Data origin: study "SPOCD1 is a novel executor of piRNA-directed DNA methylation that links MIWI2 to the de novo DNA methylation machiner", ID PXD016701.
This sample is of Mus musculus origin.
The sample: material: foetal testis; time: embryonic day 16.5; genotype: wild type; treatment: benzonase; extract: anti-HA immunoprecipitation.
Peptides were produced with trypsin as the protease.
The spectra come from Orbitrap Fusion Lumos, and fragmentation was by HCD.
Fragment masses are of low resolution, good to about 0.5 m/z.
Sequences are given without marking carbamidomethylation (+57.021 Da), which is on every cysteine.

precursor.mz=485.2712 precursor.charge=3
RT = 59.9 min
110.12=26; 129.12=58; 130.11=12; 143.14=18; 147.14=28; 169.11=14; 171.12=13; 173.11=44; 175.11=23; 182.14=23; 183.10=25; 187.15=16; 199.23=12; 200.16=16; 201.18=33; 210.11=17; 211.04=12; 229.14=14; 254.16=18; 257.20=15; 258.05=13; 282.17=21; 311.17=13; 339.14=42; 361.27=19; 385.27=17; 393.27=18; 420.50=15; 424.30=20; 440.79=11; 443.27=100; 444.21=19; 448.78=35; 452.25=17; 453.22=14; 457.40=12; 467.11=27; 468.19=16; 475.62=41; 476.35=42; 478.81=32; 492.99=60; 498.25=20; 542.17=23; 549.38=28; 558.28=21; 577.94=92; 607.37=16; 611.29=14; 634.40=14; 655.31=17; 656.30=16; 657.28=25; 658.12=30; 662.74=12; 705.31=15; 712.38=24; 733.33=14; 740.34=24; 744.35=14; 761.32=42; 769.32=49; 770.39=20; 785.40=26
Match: EGLGLAQKVDPAQK
Confidence: 99%
Calculated monoisotopic mass: 1452.7936 Da
Precursor mass error: -1.3 ppm
Protein: CCR4-NOT transcription complex subunit 3 (Cnot3, Q8K0V4)
Location: 106-119
Observed mass: 1452.792 Da
Order taken from the database: E1-G2, P11-Q13
Marked peaks:
110.12=26 = n/a; 129.12=58 = y1-H2O; 130.11=12 = n/a; 143.14=18 = n/a; 147.14=28 = y1; 169.11=14 = b2-H2O; 171.12=13 = n/a; 173.11=44 = n/a; 175.11=23 = n/a; 182.14=23 = n/a; 183.10=25 = n/a; 187.15=16 = b2; 199.23=12 = n/a; 200.16=16 = n/a; 201.18=33 = n/a; 210.11=17 = n/a; 211.04=12 = n/a; 229.14=14 = n/a; 254.16=18 = n/a; 257.20=15 = n/a; 258.05=13 = n/a; 282.17=21 = b3-H2O; 311.17=13 = n/a; 339.14=42 = b4-H2O; 361.27=19 = n/a; 385.27=17 = n/a; 393.27=18 = y7++; 420.50=15 = n/a; 424.30=20 = n/a; 440.79=11 = n/a; 443.27=100 = y4; 444.21=19 = y4 iso1; 448.78=35 = b9++; 452.25=17 = b5-H2O; 453.22=14 = n/a; 457.40=12 = y8++; 467.11=27 = n/a; 468.19=16 = n/a; 475.62=41 = n/a; 476.35=42 = n/a; 478.81=32 = n/a; 492.99=60 = y9++; 498.25=20 = n/a; 542.17=23 = n/a; 549.38=28 = y10++; 558.28=21 = y5; 577.94=92 = y11++; 607.37=16 = n/a; 611.29=14 = n/a; 634.40=14 = y12++; 655.31=17 = n/a; 656.30=16 = n/a; 657.28=25 = y6; 658.12=30 = n/a; 662.74=12 = n/a; 705.31=15 = n/a; 712.38=24 = n/a; 733.33=14 = n/a; 740.34=24 = n/a; 744.35=14 = n/a; 761.32=42 = n/a; 769.32=49 = n/a; 770.39=20 = n/a; 785.40=26 = y7